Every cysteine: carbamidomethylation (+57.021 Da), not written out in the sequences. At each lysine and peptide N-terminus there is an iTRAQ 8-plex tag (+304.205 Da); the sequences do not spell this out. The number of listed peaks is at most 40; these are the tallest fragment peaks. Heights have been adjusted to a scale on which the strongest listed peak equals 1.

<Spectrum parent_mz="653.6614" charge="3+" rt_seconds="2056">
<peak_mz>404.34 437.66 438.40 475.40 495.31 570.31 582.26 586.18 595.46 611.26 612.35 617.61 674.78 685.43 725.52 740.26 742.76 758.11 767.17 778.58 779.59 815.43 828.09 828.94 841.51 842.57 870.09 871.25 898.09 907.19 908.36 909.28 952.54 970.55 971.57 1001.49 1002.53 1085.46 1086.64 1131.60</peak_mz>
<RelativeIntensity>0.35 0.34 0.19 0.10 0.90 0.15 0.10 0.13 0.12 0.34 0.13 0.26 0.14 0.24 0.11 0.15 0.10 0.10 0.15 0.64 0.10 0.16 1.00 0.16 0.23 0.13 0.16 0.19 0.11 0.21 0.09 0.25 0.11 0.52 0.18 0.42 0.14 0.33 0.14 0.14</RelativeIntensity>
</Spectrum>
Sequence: VAGRADDETETTFSR
Match confidence: 0.99
Monoisotopic mass: 1957.9648 Da; Matched intensity: 51%; Bonds covered: 8 of 14; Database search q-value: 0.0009; Precursor neutral mass: 1957.962 Da
Fragment ions: 611.26 = y5+, 740.26 = y6+, 841.51 = y7+, 970.55 = y8+, 1085.46 = y9+, 742.76 = y13++, 778.58 = y14++, 404.34 = b1+, 475.40 = b2+, 437.66 = b6++, 495.31 = b7++, 674.78 = b10++, 725.52 = b11++, 612.35 = y5+ 13C, 842.57 = y7+ 13C, 971.57 = y8+ 13C, 1086.64 = y9+ 13C

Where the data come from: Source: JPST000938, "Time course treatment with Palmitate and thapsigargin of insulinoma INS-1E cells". The biological material was derived from Rattus rattus. Sample details: material: INS-1E insulinoma cells; strain: INS-1E. Protease: trypsin. Data were collected with CID fragmentation on LTQ Orbitrap Velos. MS2 resolution: low (0.5 m/z tolerance).